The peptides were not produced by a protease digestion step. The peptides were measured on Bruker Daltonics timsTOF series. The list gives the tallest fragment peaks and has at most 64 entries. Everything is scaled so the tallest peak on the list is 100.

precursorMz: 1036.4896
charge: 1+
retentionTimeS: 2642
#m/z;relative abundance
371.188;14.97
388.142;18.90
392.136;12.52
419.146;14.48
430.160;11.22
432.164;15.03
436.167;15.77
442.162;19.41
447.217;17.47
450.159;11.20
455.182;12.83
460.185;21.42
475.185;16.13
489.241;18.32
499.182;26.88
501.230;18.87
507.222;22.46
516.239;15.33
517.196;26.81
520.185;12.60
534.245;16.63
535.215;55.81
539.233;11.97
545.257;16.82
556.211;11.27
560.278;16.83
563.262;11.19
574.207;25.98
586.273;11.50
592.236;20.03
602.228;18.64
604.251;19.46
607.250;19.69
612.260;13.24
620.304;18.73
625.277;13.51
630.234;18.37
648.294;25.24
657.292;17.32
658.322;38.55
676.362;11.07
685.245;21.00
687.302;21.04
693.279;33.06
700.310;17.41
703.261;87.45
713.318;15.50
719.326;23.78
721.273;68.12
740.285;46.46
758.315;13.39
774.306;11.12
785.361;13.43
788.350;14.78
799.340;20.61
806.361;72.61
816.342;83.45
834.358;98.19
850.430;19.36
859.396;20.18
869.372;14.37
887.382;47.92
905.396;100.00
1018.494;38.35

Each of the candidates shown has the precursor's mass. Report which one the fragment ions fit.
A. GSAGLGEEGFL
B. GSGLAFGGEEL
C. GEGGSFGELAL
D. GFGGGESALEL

GEGGSFGELAL, option C. Counting the matched b and y ions gives 2 for A, 2 for B, 7 for C and 2 for D.

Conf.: 0.99
Ion assignments: 850.43: y9, 388.14: b5, 535.22: b6, 592.24: b7, 721.27: b8, 834.36: b9, 905.40: b10, 517.20: b6-H2O, 703.26: b8-H2O, 816.34: b9-H2O, 887.38: b10-H2O, 507.22: a6, 693.28: a8, 806.36: a9, 1018.49: precursor-H2O, 371.19: GELA internal, 447.22: FGEL internal